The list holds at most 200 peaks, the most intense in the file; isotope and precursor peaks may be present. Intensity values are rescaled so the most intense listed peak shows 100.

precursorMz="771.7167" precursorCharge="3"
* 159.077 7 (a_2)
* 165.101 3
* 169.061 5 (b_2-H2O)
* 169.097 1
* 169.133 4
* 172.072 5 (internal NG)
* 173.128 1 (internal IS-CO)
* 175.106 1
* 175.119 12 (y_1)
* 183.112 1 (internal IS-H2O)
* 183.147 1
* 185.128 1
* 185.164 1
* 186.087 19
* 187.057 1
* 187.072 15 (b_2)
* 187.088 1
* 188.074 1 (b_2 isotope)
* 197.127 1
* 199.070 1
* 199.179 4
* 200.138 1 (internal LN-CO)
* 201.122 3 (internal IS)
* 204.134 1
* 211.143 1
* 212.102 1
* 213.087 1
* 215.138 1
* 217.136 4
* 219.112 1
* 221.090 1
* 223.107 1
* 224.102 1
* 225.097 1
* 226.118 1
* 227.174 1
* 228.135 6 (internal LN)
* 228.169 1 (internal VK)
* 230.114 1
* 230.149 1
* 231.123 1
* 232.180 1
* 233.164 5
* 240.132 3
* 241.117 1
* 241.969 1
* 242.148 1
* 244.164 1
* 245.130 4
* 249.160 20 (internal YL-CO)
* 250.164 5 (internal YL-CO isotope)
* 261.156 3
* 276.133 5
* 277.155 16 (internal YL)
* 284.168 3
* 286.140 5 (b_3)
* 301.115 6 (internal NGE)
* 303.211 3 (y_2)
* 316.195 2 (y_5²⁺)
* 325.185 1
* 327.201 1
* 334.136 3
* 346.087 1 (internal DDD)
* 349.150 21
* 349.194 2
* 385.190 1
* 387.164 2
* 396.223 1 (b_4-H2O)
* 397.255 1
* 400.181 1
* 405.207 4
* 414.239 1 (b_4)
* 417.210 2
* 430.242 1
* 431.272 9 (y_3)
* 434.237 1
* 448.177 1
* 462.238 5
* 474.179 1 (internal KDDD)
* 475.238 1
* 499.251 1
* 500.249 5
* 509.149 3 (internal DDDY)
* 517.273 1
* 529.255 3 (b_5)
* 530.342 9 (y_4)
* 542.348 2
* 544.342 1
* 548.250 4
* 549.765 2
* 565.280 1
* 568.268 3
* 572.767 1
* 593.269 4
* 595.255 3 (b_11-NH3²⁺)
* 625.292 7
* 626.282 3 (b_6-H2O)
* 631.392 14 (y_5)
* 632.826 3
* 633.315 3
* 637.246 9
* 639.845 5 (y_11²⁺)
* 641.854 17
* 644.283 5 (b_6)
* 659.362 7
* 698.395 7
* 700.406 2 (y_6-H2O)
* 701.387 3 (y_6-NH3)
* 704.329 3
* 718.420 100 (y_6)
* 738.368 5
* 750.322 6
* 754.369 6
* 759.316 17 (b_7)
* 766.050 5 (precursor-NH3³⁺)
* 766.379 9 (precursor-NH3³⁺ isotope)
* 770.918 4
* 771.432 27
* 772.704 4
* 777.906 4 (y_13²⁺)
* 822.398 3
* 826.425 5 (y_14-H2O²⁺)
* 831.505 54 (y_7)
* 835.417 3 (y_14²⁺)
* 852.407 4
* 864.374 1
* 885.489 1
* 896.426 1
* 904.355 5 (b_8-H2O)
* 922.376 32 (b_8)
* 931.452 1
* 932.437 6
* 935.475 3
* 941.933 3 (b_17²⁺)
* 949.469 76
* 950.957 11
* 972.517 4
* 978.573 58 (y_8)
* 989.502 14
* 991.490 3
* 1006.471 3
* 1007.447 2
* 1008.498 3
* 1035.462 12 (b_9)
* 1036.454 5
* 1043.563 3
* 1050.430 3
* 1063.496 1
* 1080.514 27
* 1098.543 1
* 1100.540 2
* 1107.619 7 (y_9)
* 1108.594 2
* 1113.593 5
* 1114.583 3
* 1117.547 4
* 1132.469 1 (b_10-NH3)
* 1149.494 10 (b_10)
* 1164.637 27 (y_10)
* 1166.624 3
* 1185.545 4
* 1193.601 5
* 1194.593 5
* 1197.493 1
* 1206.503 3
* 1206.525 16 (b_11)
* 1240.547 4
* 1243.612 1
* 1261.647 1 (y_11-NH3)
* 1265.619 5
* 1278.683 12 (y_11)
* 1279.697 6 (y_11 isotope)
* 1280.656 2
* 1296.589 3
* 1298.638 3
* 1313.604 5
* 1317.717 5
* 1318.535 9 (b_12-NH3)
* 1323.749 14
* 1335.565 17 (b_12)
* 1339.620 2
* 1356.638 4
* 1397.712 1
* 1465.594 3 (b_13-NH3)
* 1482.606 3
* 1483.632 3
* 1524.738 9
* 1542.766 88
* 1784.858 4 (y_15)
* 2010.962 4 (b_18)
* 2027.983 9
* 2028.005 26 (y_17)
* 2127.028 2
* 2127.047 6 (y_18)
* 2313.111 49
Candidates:
* DAVKDDDYLNGEFISTVQKR (confidence 99%)
Mods: none; Chemical formula: C100H157N27O36; Calculated mass: 2312.1285 Da; Backbone bonds with an ion: 18 of 19; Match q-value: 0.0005; Taxon: Nematostella vectensis; Precursor neutral mass: 2312.128 Da; Order taken from the database: D1-A2

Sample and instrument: The sample was sourced from Nematostella vectensis. Protein digestion was performed with trypsin. MS/MS acquired on Q Exactive. Fragments with a clear isotope pattern were recalculated as singly charged ions.